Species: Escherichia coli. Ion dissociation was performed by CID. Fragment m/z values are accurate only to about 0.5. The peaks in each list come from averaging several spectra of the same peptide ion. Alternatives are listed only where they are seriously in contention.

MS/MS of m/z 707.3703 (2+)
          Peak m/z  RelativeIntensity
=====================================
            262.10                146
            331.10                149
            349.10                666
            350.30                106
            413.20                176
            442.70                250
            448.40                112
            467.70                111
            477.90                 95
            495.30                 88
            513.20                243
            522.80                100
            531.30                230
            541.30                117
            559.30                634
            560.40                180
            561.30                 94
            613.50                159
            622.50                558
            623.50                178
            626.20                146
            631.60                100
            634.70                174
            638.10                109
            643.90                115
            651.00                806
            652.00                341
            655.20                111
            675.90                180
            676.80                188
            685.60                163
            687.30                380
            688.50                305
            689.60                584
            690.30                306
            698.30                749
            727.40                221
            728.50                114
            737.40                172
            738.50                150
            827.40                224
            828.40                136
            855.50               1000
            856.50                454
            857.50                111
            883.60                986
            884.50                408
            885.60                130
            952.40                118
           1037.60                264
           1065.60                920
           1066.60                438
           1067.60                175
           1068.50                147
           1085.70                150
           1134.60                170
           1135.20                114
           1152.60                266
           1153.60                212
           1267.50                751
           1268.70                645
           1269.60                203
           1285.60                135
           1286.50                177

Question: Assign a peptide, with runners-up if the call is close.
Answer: IGGTSDRPAPISDK, probability 99%

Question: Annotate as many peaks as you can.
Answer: b9 at 855.50 | y8 at 883.60 | b11 at 1065.60 | y13^2 at 651.00 | b13 at 1267.50 | p-H2O^2 at 698.30 | y3 at 349.10 | b13 isotope at 1268.70 | y5 at 559.30 | y12^2 at 622.50 | b9 isotope at 856.50 | b11 isotope at 1066.60 | y8 isotope at 884.50 | b7 at 687.30 | b12 at 1152.60 | b6-H2O at 513.20 | b6 at 531.30 | y7 at 727.40 | b12 isotope at 1153.60 | y5 isotope at 560.40 | b12-H2O at 1134.60 | y10 at 1085.70 | y3-H2O at 331.10 | y2 at 262.10 | b10 at 952.40 | y5-H2O at 541.30 | y7 isotope at 728.50 | y3 isotope at 350.30

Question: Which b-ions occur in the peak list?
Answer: b6, b7, b9, b10, b11, b12 and b13.

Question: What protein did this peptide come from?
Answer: Transcription termination/antitermination protein NusG (nusG, P0AFG0), residues 93 to 106.